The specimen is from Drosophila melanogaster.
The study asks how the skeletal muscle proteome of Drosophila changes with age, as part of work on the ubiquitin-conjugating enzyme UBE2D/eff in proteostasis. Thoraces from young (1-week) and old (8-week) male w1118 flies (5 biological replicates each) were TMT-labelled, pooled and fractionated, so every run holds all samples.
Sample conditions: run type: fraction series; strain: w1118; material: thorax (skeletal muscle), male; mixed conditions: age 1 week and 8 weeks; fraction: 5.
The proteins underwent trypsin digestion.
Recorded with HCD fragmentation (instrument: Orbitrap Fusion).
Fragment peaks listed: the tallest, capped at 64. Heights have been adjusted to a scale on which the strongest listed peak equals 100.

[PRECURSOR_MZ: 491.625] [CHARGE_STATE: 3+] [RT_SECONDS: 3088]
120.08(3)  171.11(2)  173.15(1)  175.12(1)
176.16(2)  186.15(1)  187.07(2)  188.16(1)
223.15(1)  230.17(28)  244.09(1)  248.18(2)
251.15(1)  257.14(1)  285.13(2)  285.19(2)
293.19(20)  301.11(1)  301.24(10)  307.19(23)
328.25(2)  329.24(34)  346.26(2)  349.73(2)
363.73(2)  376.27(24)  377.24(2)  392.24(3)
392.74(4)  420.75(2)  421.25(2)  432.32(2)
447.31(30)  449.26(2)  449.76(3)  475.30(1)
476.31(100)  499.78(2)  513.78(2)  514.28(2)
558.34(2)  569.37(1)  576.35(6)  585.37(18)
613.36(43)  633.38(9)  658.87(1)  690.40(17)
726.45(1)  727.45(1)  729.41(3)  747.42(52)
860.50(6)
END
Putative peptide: (tmt)-VFHLGGGEAK(tmt)
Conf.: near certain, 99%
Mods: a TMT 6/10/11-plex tag on the N-terminus and a TMT 6/10/11-plex tag on K10; Elemental formula: C62[13C]8H111N15[15N]2O17; Calculated mass: 1471.8553 Da; Share of listed intensity explained: 88%; Bonds covered: 9 of 9; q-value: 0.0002; Protein match: Sterile20-like kinase, isoform B (Slik, Q9W179); Protein's organism: Drosophila melanogaster; Observed mass: 1471.853 Da; Order not shown by the fragments: none
What each peak is: 120.08 = imm F, 171.11 = int. LG, 187.07 = int. GE, 223.15 = int. HL-28, 230.17 = whole tag, 244.09 = int. GGE, 251.15 = int. HL, 257.14 = int. FH-28, 285.13 = int. FH, 301.11 = int. GGGE, 301.24 = a1, 307.19 = b3^2, 329.24 = b1, 363.73 = b4^2, 376.27 = y1, 392.24 = b5^2, 420.75 = b6^2, 447.31 = y2, 449.26 = b7^2, 476.31 = b2, 513.78 = b8^2, 558.34 = y3-18, 576.35 = y3, 585.37 = a3, 613.36 = b3, 633.38 = y4, 690.40 = y5, 726.45 = b4, 729.41 = y6-18, 747.42 = y6, 860.50 = y7